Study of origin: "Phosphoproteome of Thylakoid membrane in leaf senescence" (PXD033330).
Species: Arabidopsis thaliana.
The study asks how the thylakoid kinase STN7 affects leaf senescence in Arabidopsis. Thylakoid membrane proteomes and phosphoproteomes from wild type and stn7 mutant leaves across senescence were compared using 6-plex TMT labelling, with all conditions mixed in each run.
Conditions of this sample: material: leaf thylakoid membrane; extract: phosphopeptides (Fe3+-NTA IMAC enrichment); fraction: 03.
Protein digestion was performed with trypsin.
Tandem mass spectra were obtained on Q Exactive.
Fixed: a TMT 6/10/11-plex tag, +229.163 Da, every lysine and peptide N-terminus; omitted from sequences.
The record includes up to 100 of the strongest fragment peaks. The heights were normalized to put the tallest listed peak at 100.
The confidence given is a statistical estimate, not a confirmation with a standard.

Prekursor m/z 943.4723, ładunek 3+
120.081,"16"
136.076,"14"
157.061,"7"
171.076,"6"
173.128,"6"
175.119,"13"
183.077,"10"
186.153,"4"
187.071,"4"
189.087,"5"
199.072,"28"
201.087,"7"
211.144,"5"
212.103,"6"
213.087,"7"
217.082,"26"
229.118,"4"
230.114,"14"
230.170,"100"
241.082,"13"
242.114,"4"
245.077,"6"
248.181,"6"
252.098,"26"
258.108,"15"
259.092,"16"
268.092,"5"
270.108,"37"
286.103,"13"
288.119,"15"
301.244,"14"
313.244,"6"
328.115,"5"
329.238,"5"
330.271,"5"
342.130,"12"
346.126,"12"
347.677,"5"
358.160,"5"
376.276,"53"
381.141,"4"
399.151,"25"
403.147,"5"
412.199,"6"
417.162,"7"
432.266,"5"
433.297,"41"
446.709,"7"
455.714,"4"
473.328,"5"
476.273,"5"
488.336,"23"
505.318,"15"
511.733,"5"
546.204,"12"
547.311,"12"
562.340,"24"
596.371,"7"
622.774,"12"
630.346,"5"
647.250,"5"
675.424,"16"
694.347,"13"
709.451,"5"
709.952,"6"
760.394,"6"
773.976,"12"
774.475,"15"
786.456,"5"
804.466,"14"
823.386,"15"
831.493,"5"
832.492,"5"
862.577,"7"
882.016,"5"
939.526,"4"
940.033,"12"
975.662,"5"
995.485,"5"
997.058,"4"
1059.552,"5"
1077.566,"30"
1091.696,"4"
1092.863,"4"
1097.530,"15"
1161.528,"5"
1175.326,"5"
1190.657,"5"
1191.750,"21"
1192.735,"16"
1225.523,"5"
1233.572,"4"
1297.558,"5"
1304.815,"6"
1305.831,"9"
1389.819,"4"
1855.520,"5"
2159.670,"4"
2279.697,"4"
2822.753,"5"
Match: VM[Oxidation]AM[Oxidation]ESEADALTQIGTDELEGK (99%)
Modified residues: oxidation on M2 and oxidation on M4 | Formula: C112[13C]8H200N26[15N]2O45S2 | Calculated mass: 2827.3873 Da | Precursor mass error: +2.7 ppm | Intensity explained: 42% | Bonds covered: 13 of 21 | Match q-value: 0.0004 | Precursor neutral mass: 2827.395 Da | Residues whose order the peaks leave open: S6-D9, A10-Q13, G15-D17
Peak annotations: y1 at 376.28 | y2 at 433.30 | y3 at 562.34 | y4 at 675.42 | y5 at 804.47 | y8 at 1077.57 | y9 at 1190.66 | b1 at 329.24 | b2 at 476.27 | b3 at 547.31 | b4 at 694.35 | b5 at 823.39 | b9 at 1225.52 | y5-H2O at 786.46 | y8-H2O at 1059.55 | b4-CH4SO at 630.35 | b9-CH4SO at 1161.53 | a1 at 301.24 | internal-ADA at 258.11 | internal-SEA-H2O at 270.11 | internal-SEA at 288.12 | internal-ESE-H2O at 328.12 | internal-ESE at 346.13 | internal-DEL at 358.16 | internal-SEAD at 403.15 | internal-ESEA at 417.16 | intact tag at 230.17